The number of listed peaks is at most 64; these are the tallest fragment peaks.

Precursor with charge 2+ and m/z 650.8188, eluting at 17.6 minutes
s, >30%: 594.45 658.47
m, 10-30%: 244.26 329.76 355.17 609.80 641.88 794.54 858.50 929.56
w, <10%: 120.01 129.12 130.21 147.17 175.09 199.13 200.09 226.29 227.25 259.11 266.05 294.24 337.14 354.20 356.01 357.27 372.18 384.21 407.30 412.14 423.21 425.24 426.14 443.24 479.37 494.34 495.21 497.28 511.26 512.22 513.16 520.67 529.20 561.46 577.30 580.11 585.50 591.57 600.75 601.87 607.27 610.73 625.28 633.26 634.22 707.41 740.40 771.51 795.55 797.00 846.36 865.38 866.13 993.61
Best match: QDQASLPPAM[+15.9949]AR - secure
Mods: oxidation on M10; Chemical formula: C53H89N17O19S; Calculated monoisotopic mass: 1299.6241 Da; Precursor mass error: -0.8 ppm; Backbone bonds with an ion: 7 of 11; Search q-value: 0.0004; Source protein: Tyrosine-protein phosphatase non-receptor type 14 (PTPN14, Q15678); Species: Homo sapiens; Neutral mass: 1299.623 Da
Ion assignments: y6 (658.47) | precursor-H2O++ (641.88) | b3-NH3 (355.17) | y8 (858.50) | b2 (244.26) | y9 (929.56) | y6++ (329.76) | b3 (372.18) | b6-H2O (625.28) | b4-NH3 (426.14) | y7 (771.51) | b4-H2O (425.24) | b4 (443.24) | y5 (561.46) | b3-H2O (354.20) | b2-NH3 (227.25) | y1 (175.09) | b3-NH3 M+1 (356.01) | b5-H2O (512.22) | b7 (740.40)

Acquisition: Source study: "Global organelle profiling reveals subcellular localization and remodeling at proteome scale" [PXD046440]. Species in the dataset: Homo sapiens and Human coronavirus OC43. The study maps the subcellular location of human proteins by immuno-capture of organelles and subcellular structures from HEK293 cells carrying CRISPR-introduced endogenous tags, followed by mass spectrometry. It also profiles how protein localization changes after infection with coronavirus OC43. A centrifugation-based nuclear/organelle/cytosol fractionation complements the immunoprecipitations. Recorded for this sample: strain: HEK293; material: cells. The digestion used trypsin. Instrument: Orbitrap Fusion Lumos (fragmentation by HCD). MS2 resolution: low (0.5 m/z tolerance).